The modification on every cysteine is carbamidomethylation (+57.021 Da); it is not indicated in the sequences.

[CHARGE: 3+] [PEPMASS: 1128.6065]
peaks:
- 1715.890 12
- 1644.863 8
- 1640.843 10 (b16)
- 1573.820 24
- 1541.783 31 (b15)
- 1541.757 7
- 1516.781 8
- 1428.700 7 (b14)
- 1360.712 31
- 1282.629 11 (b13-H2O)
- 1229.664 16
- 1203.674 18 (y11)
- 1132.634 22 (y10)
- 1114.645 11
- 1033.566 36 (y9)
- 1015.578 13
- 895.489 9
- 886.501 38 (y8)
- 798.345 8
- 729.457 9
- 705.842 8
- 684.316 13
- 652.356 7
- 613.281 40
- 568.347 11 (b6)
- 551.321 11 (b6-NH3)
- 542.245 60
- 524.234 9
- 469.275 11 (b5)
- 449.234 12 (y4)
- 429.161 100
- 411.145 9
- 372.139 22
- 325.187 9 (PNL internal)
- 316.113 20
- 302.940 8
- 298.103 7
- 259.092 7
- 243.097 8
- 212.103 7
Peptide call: AIGNIVTGTDEQTQIVIDAGALAVFPNLLTNSK (very likely, 90%)
Calculated monoisotopic mass: 3382.7984 Da; Precursor mass error: -0.2 ppm; Bonds covered: 10 of 32; Protein: Importin subunit alpha (Kpna2, G3HCT1); Protein positions: 316-348; Neutral mass: 3382.798 Da; Order not shown by the fragments: A1-I5, T7-Q14, I17-L22, P26-L29, T30-K33

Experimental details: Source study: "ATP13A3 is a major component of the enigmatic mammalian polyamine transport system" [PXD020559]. The sample originates from Cricetulus griseus. The proteins were cleaved with trypsin. Acquisition was done on Q Exactive HF. Processing: isotope clusters collapsed and converted to charge 1; other peaks left as measured.